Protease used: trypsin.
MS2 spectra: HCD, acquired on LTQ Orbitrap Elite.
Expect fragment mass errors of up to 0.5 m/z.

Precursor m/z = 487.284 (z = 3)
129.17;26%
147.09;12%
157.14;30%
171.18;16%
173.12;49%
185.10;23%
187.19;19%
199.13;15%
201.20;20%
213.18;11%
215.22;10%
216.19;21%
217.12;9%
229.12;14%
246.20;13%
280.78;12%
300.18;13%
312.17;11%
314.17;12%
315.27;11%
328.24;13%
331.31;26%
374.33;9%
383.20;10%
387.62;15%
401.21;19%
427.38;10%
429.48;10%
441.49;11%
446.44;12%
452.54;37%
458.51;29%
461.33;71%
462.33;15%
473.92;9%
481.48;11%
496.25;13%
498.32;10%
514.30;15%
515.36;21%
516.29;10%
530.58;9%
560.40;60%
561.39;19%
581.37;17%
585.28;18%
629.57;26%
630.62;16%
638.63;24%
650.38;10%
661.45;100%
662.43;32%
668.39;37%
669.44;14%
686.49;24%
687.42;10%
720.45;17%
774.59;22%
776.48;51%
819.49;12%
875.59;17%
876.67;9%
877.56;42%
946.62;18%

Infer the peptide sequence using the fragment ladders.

The uncharged mass of the precursor at m/z 487.284 (3+) is 1458.830 Da.

Stepping through the y ions from the C-terminus, beginning from water plus a proton (19.018):
y1 147.09: +128.07 = K/Q
y2 246.20: +99.11 = V
y3 374.33: +128.13 = K/Q
y4 461.33: +87.00 = S
y5 560.40: +99.07 = V
y6 661.45: +101.05 = T
y7 774.59: +113.14 = L/I
y8 875.59: +101.00 = T
y9 946.62: +71.03 = A
From the final y ion to the whole peptide (MH+): 513.22 = a stretch of undetermined residues

The b-ion series, read from the N-terminus, with a start of 1.007 (one proton):
b2 185.10: +184.09 = a gap that could be A + L/I, or P + S
b3 300.18: +115.08 = D
b4 401.21: +101.03 = T
b5 514.30: +113.09 = L/I
b6 585.28: +70.98 = A

Combined: [184.09 Da]DTLATLTVS(K/Q)V(K/Q). These steps give only the mass of each gap. Mass does not tell L from I, so L stands for either.

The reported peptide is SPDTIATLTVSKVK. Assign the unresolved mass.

184.09 = SP (calculated 184.085)
Total: 1458.829 Da calculated, 1458.830 Da from the precursor.

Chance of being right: 99%
Peak assignments: 129.17: y1-H2O | 147.09: y1 | 157.14: a2 | 185.10: b2 | 246.20: y2 | 280.78: y5^2 | 300.18: b3 | 331.31: y6^2 | 374.33: y3 | 383.20: b4-H2O | 401.21: b4 | 461.33: y4 | 462.33: y4 M+1 | 473.92: y9^2 | 481.48: prec-H2O^3 | 496.25: b5-H2O | 514.30: b5 | 530.58: y10^2 | 560.40: y5 | 561.39: y5 M+1 | 585.28: b6 | 638.63: y12^2 | 661.45: y6 | 662.43: y6 M+1 | 668.39: b7-H2O | 669.44: b7-H2O M+1 | 774.59: y7 | 875.59: y8 | 876.67: y8 M+1 | 946.62: y9